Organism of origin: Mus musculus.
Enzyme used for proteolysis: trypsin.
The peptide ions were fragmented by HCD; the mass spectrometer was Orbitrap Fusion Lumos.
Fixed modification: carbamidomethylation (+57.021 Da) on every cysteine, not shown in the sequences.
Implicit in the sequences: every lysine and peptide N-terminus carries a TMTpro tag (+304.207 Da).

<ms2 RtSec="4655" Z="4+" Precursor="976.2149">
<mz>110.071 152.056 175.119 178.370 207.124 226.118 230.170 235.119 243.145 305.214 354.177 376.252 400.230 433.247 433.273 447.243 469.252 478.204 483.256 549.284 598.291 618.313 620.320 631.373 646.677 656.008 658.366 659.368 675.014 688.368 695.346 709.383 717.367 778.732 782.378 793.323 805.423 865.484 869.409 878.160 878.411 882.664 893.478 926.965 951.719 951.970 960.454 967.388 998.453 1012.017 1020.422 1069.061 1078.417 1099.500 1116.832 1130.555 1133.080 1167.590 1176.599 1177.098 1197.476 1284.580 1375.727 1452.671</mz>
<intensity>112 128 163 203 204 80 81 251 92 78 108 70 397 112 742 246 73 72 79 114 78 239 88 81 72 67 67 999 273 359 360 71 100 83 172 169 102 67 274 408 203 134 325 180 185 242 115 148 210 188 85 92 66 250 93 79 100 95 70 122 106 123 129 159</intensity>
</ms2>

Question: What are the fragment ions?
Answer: {"y1": 175.119, "y3": 400.230, "y6": 793.323, "y8": 967.388, "y10": 1197.476, "b1": 433.273, "b3": 659.368, "b5": 893.478, "b5 2+": 447.243, "b10": 1375.727, "b10 2+": 688.368, "b12 2+": 805.423, "b14 2+": 926.965, "b14 3+": 618.313, "b15 3+": 656.008, "b16 2+": 1012.017, "b16 3+": 675.014, "b18 2+": 1133.080, "b19 2+": 1176.599, "y4-H3PO4": 469.252, "y5-H3PO4": 598.291, "y6-H3PO4": 695.346, "y7-H3PO4": 782.378, "y8-H3PO4": 869.409, "y9-H3PO4": 998.453, "y9-H2O": 1078.417, "y10-H3PO4": 1099.500, "y12-H3PO4": 1284.580, "y14-H3PO4": 1452.671, "b19-H2O 2+": 1167.590, "a3": 631.373, "a5": 865.484, "precursor-H3PO4 4+": 951.719, "internal PH-CO": 207.124, "internal QP": 226.118, "internal PH": 235.119, "internal PAGQ": 354.177, "internal PHQD": 478.204, "internal PGSLQ": 483.256, "imm(H)": 110.071, "intact tag": 305.214, "precursor-H3PO4 4+ iso1": 951.970, "b19 2+ iso1": 1177.098}

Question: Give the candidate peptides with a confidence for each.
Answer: QPEPHPGSLQPHQDLGLESPAGQTESSPES(+79.97)PQR (secure)

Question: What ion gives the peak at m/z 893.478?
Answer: For m/z 893.478, the assignment is b5: the first 5 residues (QPEPH), charge 1+.

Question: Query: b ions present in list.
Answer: b1, b3, b5, b10, b12, b14, b15, b16, b18 and b19.

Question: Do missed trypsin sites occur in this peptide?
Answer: None were missed.